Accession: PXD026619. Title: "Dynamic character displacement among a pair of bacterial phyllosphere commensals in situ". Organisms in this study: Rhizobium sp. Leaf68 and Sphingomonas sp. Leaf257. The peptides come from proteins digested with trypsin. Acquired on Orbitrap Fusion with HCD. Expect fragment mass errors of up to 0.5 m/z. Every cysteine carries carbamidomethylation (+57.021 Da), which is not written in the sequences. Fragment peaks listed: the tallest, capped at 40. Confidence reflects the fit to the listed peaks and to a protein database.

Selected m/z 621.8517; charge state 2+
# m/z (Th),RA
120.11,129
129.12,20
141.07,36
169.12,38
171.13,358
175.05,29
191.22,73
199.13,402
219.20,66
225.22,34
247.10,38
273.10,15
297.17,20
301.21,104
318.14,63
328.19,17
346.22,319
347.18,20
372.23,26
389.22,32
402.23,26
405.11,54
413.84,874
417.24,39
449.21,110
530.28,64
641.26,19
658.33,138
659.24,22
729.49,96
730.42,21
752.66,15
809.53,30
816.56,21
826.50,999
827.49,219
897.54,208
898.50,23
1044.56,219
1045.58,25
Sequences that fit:
1. VVFAPAQQNLR | 0.99
Mods: none
Elemental formula: C56H91N17O15
Calculated monoisotopic mass: 1241.6881 Da
Error: +0.6 ppm
Matched intensity: 88%
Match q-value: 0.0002
Peak annotations:
120.11  imm. F
171.13  a(2)
175.05  y(1)
199.13  b(2)
318.14  a(3)
328.19  b(3)-H2O
346.22  b(3)
389.22  a(4)
402.23  y(3)
413.84  y(7) 2+
417.24  b(4)
449.21  y(8) 2+
530.28  y(4)
658.33  y(5)
659.24  y(5) 13C
729.49  y(6)
730.42  y(6) 13C
809.53  y(7)-NH3
826.50  y(7)
827.49  y(7) 13C
897.54  y(8)
898.50  y(8) 13C
1044.56  y(9)
1045.58  y(9) 13C